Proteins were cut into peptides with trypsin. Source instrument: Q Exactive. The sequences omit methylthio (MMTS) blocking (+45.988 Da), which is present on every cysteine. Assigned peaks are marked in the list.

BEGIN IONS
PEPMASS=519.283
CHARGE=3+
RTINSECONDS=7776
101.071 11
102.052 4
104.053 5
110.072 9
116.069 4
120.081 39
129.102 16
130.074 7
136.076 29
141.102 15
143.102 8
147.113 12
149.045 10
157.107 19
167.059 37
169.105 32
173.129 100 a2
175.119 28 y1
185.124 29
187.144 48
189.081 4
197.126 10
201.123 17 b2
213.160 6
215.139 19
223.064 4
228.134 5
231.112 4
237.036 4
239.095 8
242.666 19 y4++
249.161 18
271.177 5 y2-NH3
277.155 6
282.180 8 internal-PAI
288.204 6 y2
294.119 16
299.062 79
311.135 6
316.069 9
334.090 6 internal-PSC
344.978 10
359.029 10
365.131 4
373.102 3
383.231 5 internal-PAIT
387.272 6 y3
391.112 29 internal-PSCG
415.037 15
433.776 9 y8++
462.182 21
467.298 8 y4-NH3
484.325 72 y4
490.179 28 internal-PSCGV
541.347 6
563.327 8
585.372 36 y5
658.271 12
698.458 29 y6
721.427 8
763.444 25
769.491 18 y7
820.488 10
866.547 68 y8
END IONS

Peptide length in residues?
15 residues long.

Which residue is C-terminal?
Arginine (R).

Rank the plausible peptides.
SLPSCGVPAITPVIR
How sure: secure